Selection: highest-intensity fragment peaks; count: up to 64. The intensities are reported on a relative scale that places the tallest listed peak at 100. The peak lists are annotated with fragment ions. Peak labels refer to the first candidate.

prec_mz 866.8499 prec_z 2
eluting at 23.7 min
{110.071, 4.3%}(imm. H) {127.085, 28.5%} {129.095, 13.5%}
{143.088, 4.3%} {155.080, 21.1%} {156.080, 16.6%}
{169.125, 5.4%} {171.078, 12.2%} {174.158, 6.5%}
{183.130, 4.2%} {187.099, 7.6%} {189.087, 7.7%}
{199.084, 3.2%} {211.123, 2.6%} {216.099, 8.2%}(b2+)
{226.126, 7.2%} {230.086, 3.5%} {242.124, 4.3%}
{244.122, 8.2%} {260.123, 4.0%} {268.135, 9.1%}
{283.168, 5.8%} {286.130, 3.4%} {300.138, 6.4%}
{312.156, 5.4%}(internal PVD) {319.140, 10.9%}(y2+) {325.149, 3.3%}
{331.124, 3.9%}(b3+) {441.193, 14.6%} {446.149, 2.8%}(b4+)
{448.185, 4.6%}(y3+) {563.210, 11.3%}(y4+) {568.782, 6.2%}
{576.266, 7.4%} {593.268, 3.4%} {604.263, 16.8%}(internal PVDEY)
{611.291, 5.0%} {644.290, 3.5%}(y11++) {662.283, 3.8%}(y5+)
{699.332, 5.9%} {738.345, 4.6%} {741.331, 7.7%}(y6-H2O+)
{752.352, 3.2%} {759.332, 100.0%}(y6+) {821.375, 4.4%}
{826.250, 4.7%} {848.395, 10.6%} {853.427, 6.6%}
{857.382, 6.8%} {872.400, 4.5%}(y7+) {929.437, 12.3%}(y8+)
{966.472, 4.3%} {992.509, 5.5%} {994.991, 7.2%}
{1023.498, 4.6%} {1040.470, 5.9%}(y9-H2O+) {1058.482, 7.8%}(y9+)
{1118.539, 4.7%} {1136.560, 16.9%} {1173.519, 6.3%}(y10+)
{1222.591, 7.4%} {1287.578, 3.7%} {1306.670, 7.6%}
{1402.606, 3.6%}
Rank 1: TNDDNDEGIPVDEYH
P(correct): 0.99
Modified residues: none
Theoretical neutral mass: 1731.6860 Da
Precursor mass error: -0.4 ppm
Matched intensity: 39%
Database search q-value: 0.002
Source protein: Glucan 1,3-beta-glucosidase I/II (EXG1, P23776)
Protein's organism: Saccharomyces cerevisiae
Neutral mass: 1731.685 Da
Specificity: one end was not made by the enzyme
Order not shown by the fragments: T1-N2, Y14-H15

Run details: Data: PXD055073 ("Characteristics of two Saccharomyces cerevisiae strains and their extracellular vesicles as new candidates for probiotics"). The biological source of the sample is Saccharomyces cerevisiae. Dried EV pellets were lysed in SDS/TCEP, alkylated with MMTS, processed by SP3 and digested with trypsin. Peptides ran on an Evosep One with an 88-min C18 gradient and an Orbitrap Exploris 480, positive-mode DDA with HCD. Sample details: material: extracellular vesicles. Enzyme used for proteolysis: trypsin.